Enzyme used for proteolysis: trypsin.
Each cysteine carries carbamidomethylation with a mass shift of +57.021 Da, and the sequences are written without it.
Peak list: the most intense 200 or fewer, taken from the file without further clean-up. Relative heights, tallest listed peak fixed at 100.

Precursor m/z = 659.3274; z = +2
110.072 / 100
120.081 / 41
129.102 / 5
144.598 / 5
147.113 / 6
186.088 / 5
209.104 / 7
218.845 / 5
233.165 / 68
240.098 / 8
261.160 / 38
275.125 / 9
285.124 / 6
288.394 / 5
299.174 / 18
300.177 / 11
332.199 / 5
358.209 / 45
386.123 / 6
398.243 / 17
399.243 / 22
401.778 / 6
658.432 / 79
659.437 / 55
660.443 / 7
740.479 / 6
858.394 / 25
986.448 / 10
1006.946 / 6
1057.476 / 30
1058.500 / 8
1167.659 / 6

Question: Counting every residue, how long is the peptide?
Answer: The peptide is 11 residues long.

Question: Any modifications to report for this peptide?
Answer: No, none.

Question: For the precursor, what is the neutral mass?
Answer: Multiplying (m/z − 1.00728) by 2 gives a neutral mass of 1316.640 Da.

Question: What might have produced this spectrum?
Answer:
  FLAQNEQEPNK (0.99)

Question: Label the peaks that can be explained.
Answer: 147.113 -> y1 | 358.209 -> y3 | 858.394 -> y7 | 986.448 -> y8 | 261.160 -> b2 | 332.199 -> b3 | 129.102 -> y1-H2O | 233.165 -> a2 | 120.081 -> immonium F

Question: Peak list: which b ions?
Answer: b2 and b3.

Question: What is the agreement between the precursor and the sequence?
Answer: m/z (calc) = 659.3253; error = +3.2 ppm.